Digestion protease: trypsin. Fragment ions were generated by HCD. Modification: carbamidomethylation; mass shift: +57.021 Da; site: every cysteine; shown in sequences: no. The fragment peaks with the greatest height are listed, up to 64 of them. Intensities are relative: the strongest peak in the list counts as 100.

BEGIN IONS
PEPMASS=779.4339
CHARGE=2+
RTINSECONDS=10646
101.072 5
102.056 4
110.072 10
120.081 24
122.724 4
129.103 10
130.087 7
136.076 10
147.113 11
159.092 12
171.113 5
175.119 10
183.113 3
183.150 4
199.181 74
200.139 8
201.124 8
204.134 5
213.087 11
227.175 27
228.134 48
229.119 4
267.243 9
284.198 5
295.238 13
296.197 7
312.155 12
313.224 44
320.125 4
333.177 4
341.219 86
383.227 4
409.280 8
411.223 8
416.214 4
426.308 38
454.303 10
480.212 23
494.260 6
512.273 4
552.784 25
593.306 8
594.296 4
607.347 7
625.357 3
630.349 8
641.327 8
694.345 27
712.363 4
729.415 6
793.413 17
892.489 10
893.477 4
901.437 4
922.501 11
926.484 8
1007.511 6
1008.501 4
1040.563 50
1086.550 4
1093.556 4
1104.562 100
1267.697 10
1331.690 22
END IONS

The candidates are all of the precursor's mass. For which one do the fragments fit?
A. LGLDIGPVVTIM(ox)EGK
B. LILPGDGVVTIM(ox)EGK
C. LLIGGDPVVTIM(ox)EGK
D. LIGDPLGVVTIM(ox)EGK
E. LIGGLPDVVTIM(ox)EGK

LIGGLPDVVTIM(ox)EGK, candidate E.

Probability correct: 99%
Fragment assignments: [(102.056, "Imm-E"), (129.103, "y1-H2O"), (130.087, "y1-NH3"), (147.113, "y1"), (171.113, "internal IG"), (183.113, "internal VT-H2O"), (199.181, "a2"), (201.124, "internal VT"), (204.134, "y2"), (213.087, "internal PD"), (227.175, "b2"), (228.134, "internal IGG"), (284.198, "b3"), (312.155, "internal PDV"), (313.224, "a4"), (333.177, "y3"), (341.219, "b4"), (411.223, "internal PDVV"), (416.214, "y4-CH4SO"), (426.308, "a5"), (454.303, "b5"), (480.212, "y4"), (512.273, "internal PDVVT"), (552.784, "y10 2+"), (625.357, "internal PDVVTI"), (630.349, "y6-CH4SO"), (694.345, "y6"), (729.415, "y7-CH4SO"), (793.413, "y7"), (892.489, "y8"), (1007.511, "y9"), (1040.563, "y10-CH4SO"), (1086.550, "y10-H2O"), (1104.562, "y10"), (1267.697, "y13-CH4SO"), (1331.690, "y13")]